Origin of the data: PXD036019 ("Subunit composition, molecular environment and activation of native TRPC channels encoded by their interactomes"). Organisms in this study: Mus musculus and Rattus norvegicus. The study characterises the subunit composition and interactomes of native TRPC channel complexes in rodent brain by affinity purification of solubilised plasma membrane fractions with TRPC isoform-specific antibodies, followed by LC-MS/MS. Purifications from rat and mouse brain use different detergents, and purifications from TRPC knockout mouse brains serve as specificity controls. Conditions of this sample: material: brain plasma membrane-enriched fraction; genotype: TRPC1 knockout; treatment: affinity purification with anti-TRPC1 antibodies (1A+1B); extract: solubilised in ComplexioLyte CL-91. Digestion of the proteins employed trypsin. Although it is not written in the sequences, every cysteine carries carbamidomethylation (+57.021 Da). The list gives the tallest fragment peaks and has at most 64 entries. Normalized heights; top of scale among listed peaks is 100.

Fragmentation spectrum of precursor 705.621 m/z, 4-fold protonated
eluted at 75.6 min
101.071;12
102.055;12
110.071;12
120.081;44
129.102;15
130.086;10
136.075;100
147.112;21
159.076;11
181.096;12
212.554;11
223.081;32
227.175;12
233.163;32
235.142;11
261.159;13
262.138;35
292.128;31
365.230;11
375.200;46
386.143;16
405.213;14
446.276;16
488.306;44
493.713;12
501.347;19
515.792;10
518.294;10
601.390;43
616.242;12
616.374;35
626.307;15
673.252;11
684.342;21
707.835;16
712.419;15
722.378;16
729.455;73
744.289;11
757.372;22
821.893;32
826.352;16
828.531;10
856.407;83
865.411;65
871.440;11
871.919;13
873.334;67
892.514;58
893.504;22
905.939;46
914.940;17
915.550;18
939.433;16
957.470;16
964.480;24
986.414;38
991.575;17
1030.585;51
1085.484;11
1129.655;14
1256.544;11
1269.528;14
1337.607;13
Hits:
1. FLNVPEERHEYVESVVYQILIDK	very strong
Chemical formula: C130H199N31O39
Calculated mass: 2818.4541 Da
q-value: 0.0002
Protein: Protein unc-13 homolog C (Unc13c, Q8K0T7)
Neutral mass: 2818.455 Da
Order not fixed by the main ion series: F1-L2, V4-E10
Fragment annotation: 136.075 -> Imm-Y, 856.407 -> b14-H2O++, 729.455 -> y6+, 865.411 -> b14++, 892.514 -> y7+, 375.200 -> b3+, 905.939 -> b15-H2O++, 488.306 -> y4+, 120.081 -> Imm-F, 601.390 -> y5+, 262.138 -> y2+, 233.163 -> a2+, 821.893 -> b13++, 292.128 -> int(YQ), 964.480 -> b16++, 757.372 -> b12++, 893.504 -> y7+ M+1, 147.112 -> y1+, 991.575 -> y8+, 914.940 -> b15++, 707.835 -> b11++, 129.102 -> y1-H2O+, 712.419 -> y6-NH3+, 626.307 -> b10++, 405.213 -> int(YQI), 261.159 -> b2+, 227.175 -> int(IL), 101.071 -> Imm-Q, 102.055 -> Imm-E, 110.071 -> Imm-H, 365.230 -> y6++, 518.294 -> int(YQIL), 130.086 -> y1-NH3+